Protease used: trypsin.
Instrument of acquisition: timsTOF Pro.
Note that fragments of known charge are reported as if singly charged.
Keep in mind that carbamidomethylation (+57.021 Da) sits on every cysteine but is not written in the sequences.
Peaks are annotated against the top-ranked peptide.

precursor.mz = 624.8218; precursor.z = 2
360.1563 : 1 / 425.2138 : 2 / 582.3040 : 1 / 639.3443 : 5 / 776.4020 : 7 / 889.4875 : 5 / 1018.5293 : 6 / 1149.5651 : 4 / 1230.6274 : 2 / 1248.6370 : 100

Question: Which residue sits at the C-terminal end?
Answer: Arginine (R)

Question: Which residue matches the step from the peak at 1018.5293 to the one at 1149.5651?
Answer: The separation is 131.0358, consistent with methionine (M) at residue mass 131.0405.

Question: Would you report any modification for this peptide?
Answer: Yes. The peptide carries the following: hydroxyisobutyrylation on K6.

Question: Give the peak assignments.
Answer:
  360.1563 b3
  425.2138 y3
  639.3443 y4
  776.4020 y5
  889.4875 y6
  1018.5293 y7
  1149.5651 y8
  1248.6370 prec

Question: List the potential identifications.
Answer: VMELHK(+86.04)SYR (prob. 90%)